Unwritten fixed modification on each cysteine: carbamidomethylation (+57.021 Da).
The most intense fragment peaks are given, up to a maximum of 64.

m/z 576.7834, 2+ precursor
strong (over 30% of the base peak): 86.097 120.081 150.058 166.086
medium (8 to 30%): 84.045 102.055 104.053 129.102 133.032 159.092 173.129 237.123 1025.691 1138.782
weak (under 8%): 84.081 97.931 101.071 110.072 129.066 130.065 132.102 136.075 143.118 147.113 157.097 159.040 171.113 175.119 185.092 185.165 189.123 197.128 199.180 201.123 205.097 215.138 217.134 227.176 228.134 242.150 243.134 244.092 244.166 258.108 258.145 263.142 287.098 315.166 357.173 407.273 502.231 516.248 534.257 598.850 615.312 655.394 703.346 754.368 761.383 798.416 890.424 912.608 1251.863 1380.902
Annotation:
150.058  y1+ +M
263.142  y2+ +L
205.097  b2+ +FG
534.257  b5+ +ITD
761.383  b7+ +VQ
890.424  b8+ +E
502.231  y4-H2O+
516.248  b5-H2O+
615.312  b6-H2O+
143.118  int(GI-CO)
171.113  int(GI)
197.128  int(IT-H2O)
215.138  int(IT)
228.134  int(VQ)
243.134  int(EL)
258.108  int(QE)
84.045  imm(E-H2O)
86.097  imm(L/I)
101.071  imm(Q)
102.055  imm(E)
104.053  imm(M)
120.081  imm(F)
First choice: FGITDVQELM
Estimated confidence: 99%
Modified residues: none
Molecular formula: C51H81N11O17S
Calculated mass: 1151.5533 Da
Intensity explained: 56%
Backbone bonds with an ion: 5 of 9
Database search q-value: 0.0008
Species: Nematostella vectensis
Observed mass: 1151.552 Da
Peptide ends: one end was not made by the enzyme

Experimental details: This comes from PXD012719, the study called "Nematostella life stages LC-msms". This one is from Nematostella vectensis. The digesting enzyme was trypsin. Recorded on Q Exactive. Fragment peaks have been charge-reduced to 1+ wherever their charge could be determined.